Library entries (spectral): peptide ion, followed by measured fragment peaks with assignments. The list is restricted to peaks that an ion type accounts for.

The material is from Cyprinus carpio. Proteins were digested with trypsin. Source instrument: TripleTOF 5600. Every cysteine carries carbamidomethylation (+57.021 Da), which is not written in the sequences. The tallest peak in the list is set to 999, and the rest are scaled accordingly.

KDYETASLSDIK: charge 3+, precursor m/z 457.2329
129.101 533 y1-H2O
130.087 91 y1-NH3
226.120 74 b2-H2O
260.198 455 y2
403.180 165 int. SLSD
462.259 404 y4
508.236 145 a4
518.223 90 b4-H2O
536.228 196 b4
575.335 240 y5
619.273 512 b5-H2O
637.274 317 b5
662.372 999 y6
690.305 90 b6-H2O
708.334 90 b6
733.406 182 y7
908.431 35 b8
Conf.: almost certain

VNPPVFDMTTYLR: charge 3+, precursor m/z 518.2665
175.121 333 y1
288.200 351 y2
552.312 999 y4
653.367 666 y5
661.835 333 y11-NH3++
670.335 351 y11++
784.390 333 y6
899.432 156 y7
900.416 666 b8
Conf.: almost certain